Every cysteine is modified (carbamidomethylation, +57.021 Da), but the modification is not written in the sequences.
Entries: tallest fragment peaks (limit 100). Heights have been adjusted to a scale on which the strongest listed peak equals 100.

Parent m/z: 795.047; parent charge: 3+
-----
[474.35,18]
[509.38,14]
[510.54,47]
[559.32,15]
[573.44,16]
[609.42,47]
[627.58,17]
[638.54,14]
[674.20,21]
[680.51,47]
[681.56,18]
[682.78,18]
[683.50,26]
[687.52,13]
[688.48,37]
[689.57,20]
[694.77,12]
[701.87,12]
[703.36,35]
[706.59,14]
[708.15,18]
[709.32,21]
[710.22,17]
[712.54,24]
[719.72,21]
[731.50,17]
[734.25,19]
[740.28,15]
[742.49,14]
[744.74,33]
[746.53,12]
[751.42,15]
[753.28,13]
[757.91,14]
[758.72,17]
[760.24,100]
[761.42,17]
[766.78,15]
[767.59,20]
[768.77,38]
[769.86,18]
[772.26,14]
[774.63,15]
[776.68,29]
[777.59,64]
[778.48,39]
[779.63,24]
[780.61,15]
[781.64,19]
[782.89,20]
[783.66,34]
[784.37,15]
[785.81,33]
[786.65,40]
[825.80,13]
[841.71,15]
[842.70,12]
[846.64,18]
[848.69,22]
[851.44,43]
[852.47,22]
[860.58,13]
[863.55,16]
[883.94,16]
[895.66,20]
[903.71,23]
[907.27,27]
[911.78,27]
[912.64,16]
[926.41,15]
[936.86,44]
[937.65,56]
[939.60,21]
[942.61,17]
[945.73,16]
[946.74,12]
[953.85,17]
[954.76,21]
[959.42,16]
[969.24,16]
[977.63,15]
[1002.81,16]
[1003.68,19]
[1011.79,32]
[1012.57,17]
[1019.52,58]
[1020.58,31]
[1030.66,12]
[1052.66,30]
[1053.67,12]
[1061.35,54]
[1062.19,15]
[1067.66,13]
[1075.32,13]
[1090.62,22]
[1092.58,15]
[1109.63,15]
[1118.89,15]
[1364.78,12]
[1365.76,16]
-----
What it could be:
* FDVDTNTWEKQPAYDVIEGR (99%)
Matched intensity: 21%
Backbone bonds with an ion: 10 of 19
Annotation: 474.35 y4; 510.54 y9(2+); 573.44 y5; 638.54 y11(2+); 688.48 y6; 689.57 y6 isotope; 731.50 b12(2+); 766.78 b13(2+); 846.64 y14(2+); 848.69 b14(2+); 851.44 y7; 852.47 y7 isotope; 903.71 y15(2+); 1011.79 y17(2+) or b17(2+); 1019.52 y9; 1020.58 y9 isotope; 1061.35 y18(2+)

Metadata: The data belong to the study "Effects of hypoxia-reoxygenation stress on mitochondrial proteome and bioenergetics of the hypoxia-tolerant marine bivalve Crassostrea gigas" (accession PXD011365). The specimen is from Magallana gigas. Sample details: material: gill mitochondria; extract: phosphoprotein-enriched mitochondrial proteins. Proteins were subjected to digestion with trypsin. MS2 resolution: low (0.5 m/z tolerance).